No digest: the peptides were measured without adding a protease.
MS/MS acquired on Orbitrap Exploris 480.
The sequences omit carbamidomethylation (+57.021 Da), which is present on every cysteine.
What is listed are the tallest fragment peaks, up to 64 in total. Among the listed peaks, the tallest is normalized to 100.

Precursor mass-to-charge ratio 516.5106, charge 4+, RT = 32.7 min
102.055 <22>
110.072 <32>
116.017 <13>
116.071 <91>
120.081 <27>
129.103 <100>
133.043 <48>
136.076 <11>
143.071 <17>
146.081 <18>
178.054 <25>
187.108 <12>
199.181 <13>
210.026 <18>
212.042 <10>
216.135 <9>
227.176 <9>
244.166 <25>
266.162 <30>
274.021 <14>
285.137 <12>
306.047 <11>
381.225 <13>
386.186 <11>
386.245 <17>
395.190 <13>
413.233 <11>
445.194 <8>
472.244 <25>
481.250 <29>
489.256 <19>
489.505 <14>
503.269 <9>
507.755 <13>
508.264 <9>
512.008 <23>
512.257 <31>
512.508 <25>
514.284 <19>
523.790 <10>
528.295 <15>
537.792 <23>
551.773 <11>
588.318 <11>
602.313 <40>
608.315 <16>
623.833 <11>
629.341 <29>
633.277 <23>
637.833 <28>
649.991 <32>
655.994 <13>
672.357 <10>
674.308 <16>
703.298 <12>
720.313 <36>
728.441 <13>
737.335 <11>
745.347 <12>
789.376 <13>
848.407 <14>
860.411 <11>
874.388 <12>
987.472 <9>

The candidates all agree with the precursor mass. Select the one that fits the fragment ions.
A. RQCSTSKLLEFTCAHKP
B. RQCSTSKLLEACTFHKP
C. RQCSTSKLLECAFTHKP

Best fit: B
Ion types: b and y; matched: 15 for A, 20 for B and 16 for C.

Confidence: 0.99
Peak assignments: [(116.07, "y1"), (244.17, "y2"), (381.23, "y3"), (528.30, "y4"), (629.34, "y5"), (789.38, "y6"), (395.19, "y6^2"), (860.41, "y7"), (551.77, "y9^2"), (608.32, "y10^2"), (672.36, "y11^2"), (445.19, "b3"), (633.28, "b5"), (720.31, "b6"), (848.41, "b7"), (481.25, "b8^2"), (537.79, "b9^2"), (602.31, "b10^2"), (637.83, "b11^2"), (649.99, "b16^3"), (386.19, "y6-H2O^2"), (472.24, "b8-H2O^2"), (512.01, "parent-H2O^4"), (512.26, "parent-NH3^4"), (199.18, "LL-CO internal"), (216.14, "SK internal"), (227.18, "LL internal"), (266.16, "HK internal"), (285.14, "FH internal"), (413.23, "FHK internal"), (102.06, "immonium E"), (110.07, "immonium H"), (120.08, "immonium F"), (133.04, "immonium C(cam)"), (512.51, "parent-NH3^4 M+1")]